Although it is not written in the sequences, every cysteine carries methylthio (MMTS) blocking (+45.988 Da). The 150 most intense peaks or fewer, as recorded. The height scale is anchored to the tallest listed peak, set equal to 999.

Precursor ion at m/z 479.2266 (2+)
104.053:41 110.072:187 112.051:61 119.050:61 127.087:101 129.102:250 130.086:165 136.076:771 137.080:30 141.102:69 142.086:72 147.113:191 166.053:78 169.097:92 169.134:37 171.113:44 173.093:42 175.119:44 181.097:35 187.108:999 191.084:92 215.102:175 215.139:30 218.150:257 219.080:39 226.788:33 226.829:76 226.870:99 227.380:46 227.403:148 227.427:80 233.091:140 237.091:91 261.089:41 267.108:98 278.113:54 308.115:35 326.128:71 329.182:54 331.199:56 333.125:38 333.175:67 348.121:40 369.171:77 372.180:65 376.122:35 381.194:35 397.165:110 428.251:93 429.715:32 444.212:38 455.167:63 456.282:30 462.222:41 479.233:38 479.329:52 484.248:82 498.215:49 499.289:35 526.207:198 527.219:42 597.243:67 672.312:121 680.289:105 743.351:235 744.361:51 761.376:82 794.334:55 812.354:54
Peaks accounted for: 147.113 y1 +K | 218.150 y2 +A | 484.248 y4 +HE | 672.312 y6 +GM | 743.351 y7 +A | 372.180 y7++ | 215.102 b2 +DV | 129.102 y1-H2O | 130.086 y1-NH3 | 329.182 y3-H2O | 397.165 b8-H2O++ | 187.108 a2 | 326.128 int(GMH) | 104.053 imm M | 110.072 imm H | 744.361 y7 M+1
Best hit: DVAGMHEAK (confidence 0.99)
Modified residues: none
Elemental formula: C39H64N12O14S
Precursor error: +0.1 ppm
Matched intensity: 43%
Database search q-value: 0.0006
Protein's organism: Homo sapiens
Stretches of unproven order: D1-V2, G4-M5, H6-E7

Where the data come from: The sample was taken from Homo sapiens. Recorded for this sample: strain: HEK293T; material: whole-cell lysate; extract: none (whole-cell digest); pool: Control-PEROXO and HA-PEROXO cells combined, high pH fractionated. The digest was prepared with trypsin. For these measurements the instrument was Q Exactive HF-X.